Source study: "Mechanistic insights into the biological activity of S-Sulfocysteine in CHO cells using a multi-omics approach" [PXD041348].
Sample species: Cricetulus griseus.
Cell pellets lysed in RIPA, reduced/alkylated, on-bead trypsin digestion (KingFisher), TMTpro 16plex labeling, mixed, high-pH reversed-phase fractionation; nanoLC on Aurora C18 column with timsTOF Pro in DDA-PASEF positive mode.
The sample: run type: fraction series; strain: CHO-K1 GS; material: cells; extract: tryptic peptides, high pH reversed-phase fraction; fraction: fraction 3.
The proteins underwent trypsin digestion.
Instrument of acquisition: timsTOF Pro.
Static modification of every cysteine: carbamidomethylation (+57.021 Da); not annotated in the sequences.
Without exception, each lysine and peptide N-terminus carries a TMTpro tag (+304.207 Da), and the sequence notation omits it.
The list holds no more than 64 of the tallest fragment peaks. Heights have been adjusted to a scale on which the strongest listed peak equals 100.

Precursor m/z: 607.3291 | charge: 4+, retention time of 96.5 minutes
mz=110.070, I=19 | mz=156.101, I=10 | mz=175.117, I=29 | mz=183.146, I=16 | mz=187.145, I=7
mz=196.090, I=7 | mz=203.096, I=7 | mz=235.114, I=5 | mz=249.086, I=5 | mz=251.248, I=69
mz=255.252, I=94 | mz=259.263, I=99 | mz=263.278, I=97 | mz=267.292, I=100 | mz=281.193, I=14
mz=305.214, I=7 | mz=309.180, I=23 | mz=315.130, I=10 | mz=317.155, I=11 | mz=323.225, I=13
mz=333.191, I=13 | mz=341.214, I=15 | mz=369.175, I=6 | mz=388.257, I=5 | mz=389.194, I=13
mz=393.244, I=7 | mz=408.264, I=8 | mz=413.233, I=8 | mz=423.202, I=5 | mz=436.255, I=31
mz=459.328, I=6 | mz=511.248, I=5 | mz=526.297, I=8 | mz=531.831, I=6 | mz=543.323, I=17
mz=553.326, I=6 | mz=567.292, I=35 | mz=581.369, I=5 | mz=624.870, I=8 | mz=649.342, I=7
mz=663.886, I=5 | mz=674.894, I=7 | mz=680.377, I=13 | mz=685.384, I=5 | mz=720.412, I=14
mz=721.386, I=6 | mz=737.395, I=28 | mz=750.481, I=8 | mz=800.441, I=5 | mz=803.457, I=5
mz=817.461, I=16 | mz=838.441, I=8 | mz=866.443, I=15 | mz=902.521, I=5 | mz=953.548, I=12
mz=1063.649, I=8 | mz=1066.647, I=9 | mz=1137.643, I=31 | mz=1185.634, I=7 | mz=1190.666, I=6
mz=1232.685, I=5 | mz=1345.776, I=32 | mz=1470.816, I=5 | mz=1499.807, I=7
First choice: MMLGETNPADSKPGTIR
Estimated confidence: 0.99
Runners-up: none found
Modified residues: only the fixed ones | Chemical formula: C91[13C]14H178N24[15N]4O32S2 | Calculated mass: 2425.2954 Da | Precursor mass error: -3.4 ppm | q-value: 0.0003
Peak assignments:
| m/z | ion |
|---|---|
| 175.117 | y1 |
| 305.214 | intact tag |
| 408.264 | a1 |
| 436.255 | b1 |
| 526.297 | y5-17 |
| 531.831 | y7^2 |
| 543.323 | y5 |
| 567.292 | b2 |
| 624.870 | y9^2 |
| 680.377 | b3 |
| 737.395 | b4 |
| 803.457 | int. PADSK |
| 838.441 | a5 |
| 866.443 | b5 |
| 1345.776 | y10 |